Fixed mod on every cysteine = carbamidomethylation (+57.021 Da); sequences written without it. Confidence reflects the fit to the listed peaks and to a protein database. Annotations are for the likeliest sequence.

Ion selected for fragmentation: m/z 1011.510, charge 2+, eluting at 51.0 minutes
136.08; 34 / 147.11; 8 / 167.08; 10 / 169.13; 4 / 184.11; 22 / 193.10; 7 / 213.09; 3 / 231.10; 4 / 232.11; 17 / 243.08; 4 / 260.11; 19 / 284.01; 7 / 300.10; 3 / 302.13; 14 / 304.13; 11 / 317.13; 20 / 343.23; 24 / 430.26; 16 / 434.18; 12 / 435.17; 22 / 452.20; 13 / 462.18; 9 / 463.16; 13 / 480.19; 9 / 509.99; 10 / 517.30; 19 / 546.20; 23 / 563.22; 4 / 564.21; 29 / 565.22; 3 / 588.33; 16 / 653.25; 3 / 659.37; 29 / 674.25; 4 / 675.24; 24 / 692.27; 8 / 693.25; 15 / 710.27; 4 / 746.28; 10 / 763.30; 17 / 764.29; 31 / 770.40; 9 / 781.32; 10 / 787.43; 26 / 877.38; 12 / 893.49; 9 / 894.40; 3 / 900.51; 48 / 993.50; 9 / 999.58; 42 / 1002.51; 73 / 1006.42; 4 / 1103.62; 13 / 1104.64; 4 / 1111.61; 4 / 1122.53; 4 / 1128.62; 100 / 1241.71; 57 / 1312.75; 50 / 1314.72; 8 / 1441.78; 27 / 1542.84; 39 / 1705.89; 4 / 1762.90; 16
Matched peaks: y1 = 147.11, y3 = 343.23, y4 = 430.26, y5 = 517.30, y6 = 588.33, y7 = 659.37, y8 = 787.43, y9 = 900.51, y10 = 999.58, y11 = 1128.62, y12 = 1241.71, y13 = 1312.75, y14 = 1441.78, y15 = 1542.84, y16 = 1705.89, y17 = 1762.90, b2 = 260.11, b3 = 317.13, b4 = 480.19, b6 = 710.27, b7 = 781.32, b8 = 894.40, b10 = 1122.53, y8-NH3 = 770.40, y11-NH3 = 1111.61, b2-NH3 = 243.08, b3-NH3 = 300.10, b4-H2O = 462.18, b4-NH3 = 463.16, b5-H2O = 563.22, b5-NH3 = 564.21, b6-H2O = 692.27, b6-NH3 = 693.25, b7-H2O = 763.30, b7-NH3 = 764.29, b8-NH3 = 877.38, b9-NH3 = 1006.42, a2 = 232.11, a4 = 452.20, precursor-H2O++ = 1002.51, internal TE-H2O = 213.09, internal TE = 231.10, internal TEA = 302.13, Imm-Y = 136.08
Sequences that fit:
1. QMGYTEAIEVIQAASSPVK	near certain
Molecular formula: C88H144N22O30S; Explained intensity: 81%; Cleavages seen: 16 of 18; From protein: Nuclear factor NF-kappa-B p105 subunit (NFKB1, P19838); Residues: 878-896

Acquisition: The sample under study is from Homo sapiens. Proteolysis: trypsin. Ions fragmented via HCD.